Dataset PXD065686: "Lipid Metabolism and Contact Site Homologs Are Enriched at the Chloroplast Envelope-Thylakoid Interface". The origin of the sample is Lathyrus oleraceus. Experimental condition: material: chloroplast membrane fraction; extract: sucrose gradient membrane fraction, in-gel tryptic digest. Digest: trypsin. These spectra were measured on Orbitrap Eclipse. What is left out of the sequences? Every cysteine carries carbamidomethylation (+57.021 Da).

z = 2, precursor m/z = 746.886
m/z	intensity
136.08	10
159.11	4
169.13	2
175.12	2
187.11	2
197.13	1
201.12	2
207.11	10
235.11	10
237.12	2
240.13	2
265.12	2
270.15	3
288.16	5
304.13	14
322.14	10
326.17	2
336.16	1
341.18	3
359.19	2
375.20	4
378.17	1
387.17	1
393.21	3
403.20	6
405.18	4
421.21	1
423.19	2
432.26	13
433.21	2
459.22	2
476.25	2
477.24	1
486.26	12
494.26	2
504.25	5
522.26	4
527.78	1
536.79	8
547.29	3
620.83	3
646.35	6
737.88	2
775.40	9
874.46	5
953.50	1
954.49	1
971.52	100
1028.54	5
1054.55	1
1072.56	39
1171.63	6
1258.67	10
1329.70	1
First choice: YASVTPVEVDGSIR, firm, 99%
Modified residues: none
Elemental formula: C65H105N17O23
Explained intensity: 90%
Bond coverage: 11 of 13
Residues whose order the peaks leave open: G11-I13
Fragment matches:
136.08  immonium Y
159.11  internal SV-CO
169.13  internal PV-CO
175.12  y1
187.11  internal SV
197.13  internal PV
201.12  internal VT
207.11  a2
235.11  b2
270.15  internal SVT-H2O
288.16  internal SVT
304.13  b3-H2O
322.14  b3
326.17  internal PVE
359.19  internal ASVT
393.21  a4
403.20  b4-H2O
421.21  b4
432.26  y4
486.26  y9^2
494.26  a5
504.25  b5-H2O
522.26  b5
527.78  y10-H2O^2
536.79  y10^2
547.29  y5
620.83  y12-H2O^2
646.35  y6
737.88  precursor-H2O^2
775.40  y7
874.46  y8
953.50  y9-H2O
954.49  y9-NH3
971.52  y9
1054.55  y10-H2O
1072.56  y10
1171.63  y11
1258.67  y12
1329.70  y13